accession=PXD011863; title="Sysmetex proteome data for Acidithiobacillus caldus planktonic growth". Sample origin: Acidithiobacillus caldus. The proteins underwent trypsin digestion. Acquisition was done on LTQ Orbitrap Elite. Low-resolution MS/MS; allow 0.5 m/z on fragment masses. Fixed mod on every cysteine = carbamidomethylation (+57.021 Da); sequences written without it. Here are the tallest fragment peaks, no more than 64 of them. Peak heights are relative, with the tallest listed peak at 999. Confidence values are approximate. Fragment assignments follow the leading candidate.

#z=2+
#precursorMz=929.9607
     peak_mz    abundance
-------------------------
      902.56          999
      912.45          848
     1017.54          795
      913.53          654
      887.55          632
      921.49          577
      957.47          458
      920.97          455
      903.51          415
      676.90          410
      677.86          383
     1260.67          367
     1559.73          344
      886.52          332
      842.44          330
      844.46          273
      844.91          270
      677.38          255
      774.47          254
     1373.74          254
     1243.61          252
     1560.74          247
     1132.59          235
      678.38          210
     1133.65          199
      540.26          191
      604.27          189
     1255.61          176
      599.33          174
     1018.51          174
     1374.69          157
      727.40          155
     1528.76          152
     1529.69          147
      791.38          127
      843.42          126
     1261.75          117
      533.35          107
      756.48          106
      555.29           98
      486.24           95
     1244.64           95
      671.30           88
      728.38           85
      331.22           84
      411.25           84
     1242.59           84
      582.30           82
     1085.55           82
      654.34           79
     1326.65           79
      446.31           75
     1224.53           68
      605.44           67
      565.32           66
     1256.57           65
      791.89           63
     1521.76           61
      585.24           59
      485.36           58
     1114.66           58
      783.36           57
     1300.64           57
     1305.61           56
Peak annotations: y_3 = 331.22, y_4 = 446.31, y_5 = 533.35, y_6 = 604.27, y_8 = 774.47, y_10 = 902.56, y_11 = 1017.54, y_12 = 1132.59, y_13 = 1260.67, y_14 = 1373.74, y_16 = 1559.73, y_17^2 = 844.46, b_5 = 486.24, b_6 = 599.33, b_7 = 727.40, b_8 = 842.44, b_9 = 957.47, b_11 = 1085.55, b_13 = 1255.61, b_14 = 1326.65, b_16 = 1528.76, y_8-H2O = 756.48, y_12-H2O = 1114.66, y_13-H2O = 1242.59, y_13-NH3 = 1243.61, b_6-NH3 = 582.30, parent-H2O^2 = 920.97, y_6 iso1 = 605.44, b_7 iso1 = 728.38, b_8 iso1 = 843.42, y_10 iso1 = 903.51, y_11 iso1 = 1018.51, y_12 iso1 = 1133.65, y_13-NH3 iso1 = 1244.64, b_13 iso1 = 1256.57, y_13 iso1 = 1261.75, y_14 iso1 = 1374.69, b_16 iso1 = 1529.69, y_16 iso1 = 1560.74
Rank 1: NGKGEIQDDGAGLASDALK
Conf.: near certain
Chemical formula: C76H127N23O31
Precursor error: +0.0 ppm
Bonds covered: 12 of 18
Measured neutral mass: 1857.907 Da
Order not shown by the fragments: N1-G2, G4-E5, G10-A11, G12-L13, A17-K19